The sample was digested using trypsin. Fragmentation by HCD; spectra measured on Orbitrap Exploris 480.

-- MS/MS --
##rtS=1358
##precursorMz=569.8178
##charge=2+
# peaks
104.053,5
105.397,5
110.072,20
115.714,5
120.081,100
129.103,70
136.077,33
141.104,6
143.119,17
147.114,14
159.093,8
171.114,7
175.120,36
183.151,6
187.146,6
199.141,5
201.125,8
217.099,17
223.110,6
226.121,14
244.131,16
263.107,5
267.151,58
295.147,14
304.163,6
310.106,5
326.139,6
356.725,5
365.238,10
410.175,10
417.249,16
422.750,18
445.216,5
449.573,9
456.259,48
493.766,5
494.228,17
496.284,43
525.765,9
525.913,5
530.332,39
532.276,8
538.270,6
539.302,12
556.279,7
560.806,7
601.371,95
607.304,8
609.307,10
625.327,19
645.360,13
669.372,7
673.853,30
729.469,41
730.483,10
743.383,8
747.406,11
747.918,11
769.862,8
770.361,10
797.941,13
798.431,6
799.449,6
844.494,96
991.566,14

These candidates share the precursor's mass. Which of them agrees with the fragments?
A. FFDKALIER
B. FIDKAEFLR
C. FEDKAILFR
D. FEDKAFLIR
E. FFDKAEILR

The answer is A. b and y ions matched: 15 for A, 3 for B, 3 for C, 3 for D and 13 for E.

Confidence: 0.99
Peak identities: 175.120: y1 | 304.163: y2 | 417.249: y3 | 530.332: y4 | 601.371: y5 | 729.469: y6 | 365.238: y6²⁺ | 844.494: y7 | 422.750: y7²⁺ | 991.566: y8 | 496.284: y8²⁺ | 295.147: b2 | 410.175: b3 | 538.270: b4 | 609.307: b5 | 356.725: y6-NH3²⁺ | 267.151: a2 | 244.131: internal DK | 120.081: Imm-F